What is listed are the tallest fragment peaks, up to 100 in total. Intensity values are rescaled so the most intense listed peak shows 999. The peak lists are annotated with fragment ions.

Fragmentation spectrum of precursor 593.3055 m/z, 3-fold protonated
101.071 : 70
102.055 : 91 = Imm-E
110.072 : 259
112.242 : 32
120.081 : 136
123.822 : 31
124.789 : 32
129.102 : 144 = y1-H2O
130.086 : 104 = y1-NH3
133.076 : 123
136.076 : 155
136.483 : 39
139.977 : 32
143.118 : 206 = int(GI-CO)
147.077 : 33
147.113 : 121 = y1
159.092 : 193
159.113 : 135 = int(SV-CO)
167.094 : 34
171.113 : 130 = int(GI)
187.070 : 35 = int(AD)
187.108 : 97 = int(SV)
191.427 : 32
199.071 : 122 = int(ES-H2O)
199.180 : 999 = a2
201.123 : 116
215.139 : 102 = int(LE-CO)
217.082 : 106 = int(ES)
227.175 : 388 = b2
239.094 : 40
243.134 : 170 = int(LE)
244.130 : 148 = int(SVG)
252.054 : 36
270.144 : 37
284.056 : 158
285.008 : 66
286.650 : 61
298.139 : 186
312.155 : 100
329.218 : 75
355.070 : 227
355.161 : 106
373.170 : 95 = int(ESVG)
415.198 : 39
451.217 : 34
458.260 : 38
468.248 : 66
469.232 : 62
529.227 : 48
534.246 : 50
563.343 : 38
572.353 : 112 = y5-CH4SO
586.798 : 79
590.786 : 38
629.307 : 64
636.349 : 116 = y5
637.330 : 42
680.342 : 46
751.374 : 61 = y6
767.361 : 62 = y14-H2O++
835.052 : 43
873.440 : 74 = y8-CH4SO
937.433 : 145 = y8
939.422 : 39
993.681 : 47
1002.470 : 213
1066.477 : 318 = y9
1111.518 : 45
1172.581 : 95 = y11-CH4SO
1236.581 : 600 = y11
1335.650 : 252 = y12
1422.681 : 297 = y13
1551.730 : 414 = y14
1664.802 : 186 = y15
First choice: ILESVGIEADDVRM[Oxidation]SK
Probability correct: 99%
Modifications: oxidation on M14
Calculated monoisotopic mass: 1776.8928 Da
Mass error: +1.1 ppm
Share of listed intensity explained: 63%
Bonds covered: 10 of 15
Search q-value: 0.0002
Protein: Large ribosomal subunit protein P2 (rplp2b, A7E2K4)
Residues: 26-41
Order not fixed by the main ion series: G6-I7, A9-D10, V12-S15

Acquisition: Sample: Danio rerio. The study tests how loss of Opa1, the gene behind autosomal optic atrophy, affects mitochondrial proteins in vivo, using zebrafish opa1 crispant larvae. Heads of opa1 crispant and buffer-injected control larvae at about 123 hours post fertilisation were compared by label-free proteomics. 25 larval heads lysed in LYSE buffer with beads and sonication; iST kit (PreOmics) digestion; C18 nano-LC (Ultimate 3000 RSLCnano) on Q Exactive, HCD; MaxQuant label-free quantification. Experimental condition: material: larval heads. Enzyme: trypsin. The instrument was Q Exactive. Fragment peaks have been charge-reduced to 1+ wherever their charge could be determined.